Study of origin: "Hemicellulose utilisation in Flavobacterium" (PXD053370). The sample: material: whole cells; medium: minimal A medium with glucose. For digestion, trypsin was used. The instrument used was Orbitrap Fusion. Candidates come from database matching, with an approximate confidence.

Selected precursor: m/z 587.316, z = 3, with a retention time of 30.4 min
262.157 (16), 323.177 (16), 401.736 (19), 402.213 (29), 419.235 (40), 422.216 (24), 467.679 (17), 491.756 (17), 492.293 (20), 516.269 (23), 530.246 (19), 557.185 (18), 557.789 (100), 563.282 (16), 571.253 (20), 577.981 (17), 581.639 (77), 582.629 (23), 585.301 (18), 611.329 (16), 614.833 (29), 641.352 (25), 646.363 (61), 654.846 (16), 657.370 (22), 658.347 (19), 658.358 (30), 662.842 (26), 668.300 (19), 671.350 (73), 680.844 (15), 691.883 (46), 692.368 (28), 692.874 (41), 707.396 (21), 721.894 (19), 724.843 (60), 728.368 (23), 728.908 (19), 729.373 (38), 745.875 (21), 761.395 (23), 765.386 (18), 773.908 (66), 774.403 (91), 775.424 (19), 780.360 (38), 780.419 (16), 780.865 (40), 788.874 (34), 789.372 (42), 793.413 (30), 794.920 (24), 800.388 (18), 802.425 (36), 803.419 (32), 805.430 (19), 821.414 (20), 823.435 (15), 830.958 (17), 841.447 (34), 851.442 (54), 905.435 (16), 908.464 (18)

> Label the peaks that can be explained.
mz,ion
419.235,y3+ +PFR
646.363,y5+ +LN
761.395,y6+ +D
908.464,y7+ +F
745.875,y12++
802.425,y13++ +I
557.789,b9++
671.350,b11++ +LN
793.413,b13++ +PF
402.213,y3-NH3+
262.157,b4-NH3++
707.396,b6-NH3+
491.756,b8-NH3++
662.842,b11-NH3++
581.639,precursor-NH3+++

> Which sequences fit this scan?
RINRPSQFDLNPFR - 99%

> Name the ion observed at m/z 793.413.
The peak at m/z 793.413 is b13++: the first 13 residues (RINRPSQFDLNPF), charge 2+.